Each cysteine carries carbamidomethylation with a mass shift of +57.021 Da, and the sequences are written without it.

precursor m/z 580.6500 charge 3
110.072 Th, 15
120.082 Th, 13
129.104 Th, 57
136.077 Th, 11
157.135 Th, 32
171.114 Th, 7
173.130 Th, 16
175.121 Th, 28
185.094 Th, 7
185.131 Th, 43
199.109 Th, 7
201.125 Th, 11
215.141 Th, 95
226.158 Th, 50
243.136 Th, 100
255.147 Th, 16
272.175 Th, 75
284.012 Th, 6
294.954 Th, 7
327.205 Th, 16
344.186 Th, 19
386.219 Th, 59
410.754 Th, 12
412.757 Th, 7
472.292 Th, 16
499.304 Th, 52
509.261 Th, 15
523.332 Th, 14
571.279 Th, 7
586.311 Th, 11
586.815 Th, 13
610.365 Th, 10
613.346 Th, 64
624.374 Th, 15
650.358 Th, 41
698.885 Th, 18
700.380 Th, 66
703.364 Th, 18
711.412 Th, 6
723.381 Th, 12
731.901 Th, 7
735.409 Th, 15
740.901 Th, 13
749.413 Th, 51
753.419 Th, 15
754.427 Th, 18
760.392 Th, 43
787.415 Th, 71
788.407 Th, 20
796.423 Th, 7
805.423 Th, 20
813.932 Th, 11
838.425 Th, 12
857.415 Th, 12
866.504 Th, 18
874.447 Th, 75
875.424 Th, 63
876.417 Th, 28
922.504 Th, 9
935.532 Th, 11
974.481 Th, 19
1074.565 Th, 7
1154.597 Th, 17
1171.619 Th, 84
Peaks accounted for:
- 175.121: y1
- 272.175: y2
- 386.219: y3
- 499.304: y4
- 613.346: y5
- 700.380: y6
- 787.415: y7
- 874.447: y8
- 1074.565: y10
- 1171.619: y11
- 586.311: y11^2
- 650.358: y12^2
- 698.885: y13^2
- 749.413: y14^2
- 813.932: y15^2
- 243.136: b2
- 344.186: b3
- 753.419: b7
- 866.504: b8
- 255.147: y2-NH3
- 857.415: y8-NH3
- 1154.597: y11-NH3
- 740.901: y14-NH3^2
- 805.423: y15-NH3^2
- 735.409: b7-H2O
- 935.532: b9-H2O
- 215.141: a2
- 171.114: int TP-CO
- 173.130: int SI-CO
- 185.094: int PS
- 199.109: int TP
- 201.125: int SI
- 226.158: int PK
- 327.205: int TPK
- 523.332: int PKPSI
- 610.365: int PKPSIS
- 586.815: y11^2 isotope
Top hit: LETPKPSISSSNLNPR
Confidence: near certain
Alternative assignments: none close
Molecular formula: C74H126N22O26
Error: +3.9 ppm
Share of listed intensity explained: 70%
Bond coverage: 15 of 15
Residues whose order the peaks leave open: none

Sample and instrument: Taxon: Homo sapiens. Precursors were fragmented using HCD.